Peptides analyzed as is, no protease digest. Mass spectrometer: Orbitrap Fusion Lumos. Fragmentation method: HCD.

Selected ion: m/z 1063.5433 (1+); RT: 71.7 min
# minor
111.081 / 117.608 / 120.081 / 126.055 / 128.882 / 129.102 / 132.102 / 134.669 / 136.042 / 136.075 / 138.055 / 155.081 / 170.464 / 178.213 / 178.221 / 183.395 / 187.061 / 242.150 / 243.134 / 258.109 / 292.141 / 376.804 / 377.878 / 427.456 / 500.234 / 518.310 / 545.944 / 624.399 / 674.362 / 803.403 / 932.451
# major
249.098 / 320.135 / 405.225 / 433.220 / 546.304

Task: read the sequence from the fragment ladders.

The precursor is at m/z 1063.5433, its charge is 1+, and its neutral mass is 1062.536 Da.

Take a proton (1.007) as the start and read the b series from the N-terminus:
b2 249.098: +248.091 = a gap that could be M(+15.99) + T
b3 320.135: +71.037 = A
b4 433.220: +113.085 = L/I
b5 546.304: +113.084 = L/I
b6 674.362: +128.058 = Q
b7 803.403: +129.041 = E
b8 932.451: +129.048 = E
Step from the last b ion to MH+ less water: 113.08 = L/I

These steps get as far as {248.091}ALLQEEL, leaving the gaps open. L stands for leucine or isoleucine, which have the same mass.

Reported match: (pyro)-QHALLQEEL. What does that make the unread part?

248.091 Da is (pyro)-QH, whose residues add up to 248.091.
Total: 1062.535 Da calculated, 1062.536 Da from the precursor.

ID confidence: 99%
Ion assignments:
- 433.220: b4
- 320.135: b3
- 405.225: a4
- 546.304: b5
- 249.098: b2
- 674.362: b6
- 518.310: a5
- 803.403: b7
- 932.451: b8
- 242.150: internal LQ
- 500.234: y4-H2O
- 292.141: a3
- 258.109: internal QE
- 243.134: y2-H2O
- 132.102: y1